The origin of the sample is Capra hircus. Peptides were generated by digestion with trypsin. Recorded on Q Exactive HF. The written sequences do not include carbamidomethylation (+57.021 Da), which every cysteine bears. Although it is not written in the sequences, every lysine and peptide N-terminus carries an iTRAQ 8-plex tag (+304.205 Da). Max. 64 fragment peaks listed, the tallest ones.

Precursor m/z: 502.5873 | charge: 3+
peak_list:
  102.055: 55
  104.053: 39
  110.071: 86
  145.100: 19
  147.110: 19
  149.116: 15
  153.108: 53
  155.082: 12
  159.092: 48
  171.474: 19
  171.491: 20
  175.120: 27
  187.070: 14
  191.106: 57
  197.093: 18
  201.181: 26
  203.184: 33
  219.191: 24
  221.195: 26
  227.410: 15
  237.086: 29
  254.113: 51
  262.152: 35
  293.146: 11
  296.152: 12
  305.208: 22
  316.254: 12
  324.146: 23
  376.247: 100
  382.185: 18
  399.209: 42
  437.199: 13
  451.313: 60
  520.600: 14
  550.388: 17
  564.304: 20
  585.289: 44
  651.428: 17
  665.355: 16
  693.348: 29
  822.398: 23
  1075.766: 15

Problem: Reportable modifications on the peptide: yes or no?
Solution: No modification to report.

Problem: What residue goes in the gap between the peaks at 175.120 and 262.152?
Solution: Between the peaks lies a gap of 87.032, matching serine (S), for which the residue mass is 87.032.

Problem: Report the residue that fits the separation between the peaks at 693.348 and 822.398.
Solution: That is a gap of 129.050, so it matches glutamate (E) (residue mass 129.043).

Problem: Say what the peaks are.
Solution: 175.120 is y1 +R; 262.152 is y2 +S; 399.209 is y3 +H; 585.289 is y4 +W; 293.146 is y4 2+; 376.247 is b1 +A; 564.304 is b3 +MG; 693.348 is b4 +E; 822.398 is b5 +E; 382.185 is y3-NH3; 191.106 is y3-H2O 2+; 665.355 is a4; 187.070 is internal GE; 296.152 is internal WH-CO; 324.146 is internal WH; 102.055 is Imm-E; 104.053 is Imm-M; 110.071 is Imm-H; 159.092 is Imm-W

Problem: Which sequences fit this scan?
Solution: AMGEEVWHSR
P(correct): 99%
Runners-up: -

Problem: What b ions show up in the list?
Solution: b1, b3, b4 and b5.

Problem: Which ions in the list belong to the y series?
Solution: y1, y2, y3 and y4.

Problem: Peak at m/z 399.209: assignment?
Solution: The peak at m/z 399.209 is assigned to y3, which represents the last 3 residues (HSR), charge 1+.